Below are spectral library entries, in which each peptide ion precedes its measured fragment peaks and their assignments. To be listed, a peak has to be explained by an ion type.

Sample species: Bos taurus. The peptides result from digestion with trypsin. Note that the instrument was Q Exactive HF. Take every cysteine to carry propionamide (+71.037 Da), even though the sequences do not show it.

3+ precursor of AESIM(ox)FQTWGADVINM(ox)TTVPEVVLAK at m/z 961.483
1452.646 : 5.9 "b13"
1434.626 : 3.5 "b13-H2O"
1430.793 : 7.6 "y13"
1353.578 : 11.6 "b12"
1317.708 : 22.2 "y12"
1300.684 : 8.0 "y12-NH3"
1299.703 : 4.3 "y12-H2O"
1203.664 : 10.7 "y11"
1139.672 : 4.9 "y11-CH4SO"
1110.487 : 5.6 "b9"
1092.480 : 6.5 "b9-H2O"
1056.630 : 35.4 "y10"
955.583 : 37.0 "y9"
924.408 : 6.7 "b8"
906.402 : 7.5 "b8-H2O"
854.536 : 23.3 "y8"
823.364 : 10.3 "b7"
806.344 : 5.9 "b7-NH3"
805.347 : 4.4 "b7-H2O"
759.362 : 3.3 "b7-CH4SO"
755.466 : 100.0 "y7"
695.306 : 5.6 "b6"
677.292 : 4.6 "b6-H2O"
650.348 : 3.5 "y12-H2O 2+"
609.361 : 7.1 "internal PEVVLA"
548.241 : 9.8 "b5"
538.323 : 8.0 "internal PEVVL"
530.227 : 5.3 "b5-H2O"
529.368 : 5.9 "y5"
524.218 : 3.6 "internal M(ox)FQT"
430.302 : 12.6 "y4"
430.172 : 4.8 "internal WGAD"
425.239 : 10.9 "internal VPEV"
423.170 : 7.9 "internal M(ox)FQ"
401.203 : 3.8 "b4"
383.192 : 6.4 "b4-H2O"
378.237 : 3.5 "y7 2+"
363.134 : 3.5 "internal NM(ox)T"
348.161 : 5.4 "internal SIM(ox)"
343.160 : 6.4 "internal GADV"
331.234 : 17.7 "y3"
330.147 : 3.6 "internal SIM(ox)-H2O"
326.171 : 12.5 "internal VPE"
295.111 : 4.7 "internal M(ox)F"
288.118 : 6.2 "b3"
270.107 : 7.8 "b3-H2O"
262.086 : 14.4 "internal NM(ox)"
244.093 : 6.5 "internal GAD"
228.133 : 3.8 "internal IN"
227.102 : 5.5 "internal PE"
218.150 : 8.9 "y2"
201.087 : 8.2 "b2"
ID confidence: 99%

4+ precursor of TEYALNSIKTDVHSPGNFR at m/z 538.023
1129.541 : 10.3 "y10"
842.951 : 10.6 "y15 2+"
814.397 : 16.6 "y7"
796.382 : 15.4 "y7-H2O"
786.395 : 17.7 "y14 2+"
777.887 : 9.8 "y14-NH3 2+"
729.377 : 17.2 "y13 2+"
720.864 : 8.7 "y13-NH3 2+"
685.857 : 8.2 "y12 2+"
677.336 : 54.2 "y6"
640.326 : 12.8 "y17 3+"
629.325 : 20.3 "y11 2+"
620.311 : 8.1 "y11-H2O 2+"
590.305 : 90.3 "y5"
585.976 : 13.5 "y16 3+"
493.250 : 9.6 "y4"
457.235 : 23.2 "y8 2+"
448.229 : 12.2 "y8-H2O 2+"
407.702 : 10.5 "y7 2+"
398.696 : 10.9 "y7-H2O 2+"
237.135 : 17.6 "internal VH"
235.107 : 25.9 "internal YA"
231.097 : 49.8 "b2"
228.134 : 18.1 "internal LN"
213.087 : 8.6 "b2-H2O"
207.113 : 34.2 "internal YA-CO"
203.103 : 100.0 "a2"
185.092 : 20.3 "internal SP"
175.120 : 20.3 "y1"
ID confidence: 99%